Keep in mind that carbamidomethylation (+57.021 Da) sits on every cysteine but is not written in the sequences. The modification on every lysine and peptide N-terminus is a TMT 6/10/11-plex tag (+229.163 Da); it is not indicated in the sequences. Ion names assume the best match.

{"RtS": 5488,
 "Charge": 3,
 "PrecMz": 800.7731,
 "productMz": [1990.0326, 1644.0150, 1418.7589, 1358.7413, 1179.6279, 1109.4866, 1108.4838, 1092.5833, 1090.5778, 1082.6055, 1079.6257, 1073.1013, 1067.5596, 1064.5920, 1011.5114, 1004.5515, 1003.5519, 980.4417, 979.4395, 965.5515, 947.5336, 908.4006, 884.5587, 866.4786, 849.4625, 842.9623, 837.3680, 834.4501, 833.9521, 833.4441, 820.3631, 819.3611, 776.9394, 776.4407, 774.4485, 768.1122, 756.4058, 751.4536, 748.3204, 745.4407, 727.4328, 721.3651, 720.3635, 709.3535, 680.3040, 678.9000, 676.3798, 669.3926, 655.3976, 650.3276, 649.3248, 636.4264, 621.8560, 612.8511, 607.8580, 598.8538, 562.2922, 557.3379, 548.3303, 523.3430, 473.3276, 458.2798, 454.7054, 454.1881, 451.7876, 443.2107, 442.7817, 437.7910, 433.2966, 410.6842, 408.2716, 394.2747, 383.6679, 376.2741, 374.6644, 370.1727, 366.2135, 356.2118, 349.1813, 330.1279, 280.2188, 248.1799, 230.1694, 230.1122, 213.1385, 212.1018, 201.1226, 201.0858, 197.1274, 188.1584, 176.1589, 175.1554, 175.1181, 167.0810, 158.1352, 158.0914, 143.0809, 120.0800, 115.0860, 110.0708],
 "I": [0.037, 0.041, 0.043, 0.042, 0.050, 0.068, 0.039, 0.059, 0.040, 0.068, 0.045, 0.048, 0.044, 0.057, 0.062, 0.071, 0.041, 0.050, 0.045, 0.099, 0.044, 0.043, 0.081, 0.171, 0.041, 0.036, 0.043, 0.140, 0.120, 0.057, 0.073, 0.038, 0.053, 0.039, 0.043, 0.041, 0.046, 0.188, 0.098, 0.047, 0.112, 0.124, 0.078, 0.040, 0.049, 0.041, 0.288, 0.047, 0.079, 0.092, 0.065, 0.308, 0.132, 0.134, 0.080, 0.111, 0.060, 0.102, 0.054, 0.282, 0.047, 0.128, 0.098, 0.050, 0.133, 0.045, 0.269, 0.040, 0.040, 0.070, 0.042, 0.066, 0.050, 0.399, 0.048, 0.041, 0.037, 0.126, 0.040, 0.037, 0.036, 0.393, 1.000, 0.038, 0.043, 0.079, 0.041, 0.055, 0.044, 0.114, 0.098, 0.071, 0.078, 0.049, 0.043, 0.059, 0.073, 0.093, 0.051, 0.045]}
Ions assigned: nothing assigned
Peptide call: no reliable match

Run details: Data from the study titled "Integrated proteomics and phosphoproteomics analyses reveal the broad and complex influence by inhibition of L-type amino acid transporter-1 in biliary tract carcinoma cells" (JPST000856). Taxon: Homo sapiens. The sample: strain: KKU-213; material: biliary tract cancer cells; extract: IMAC phosphopeptide enrichment. The protease used was trypsin. Instrument | Q Exactive.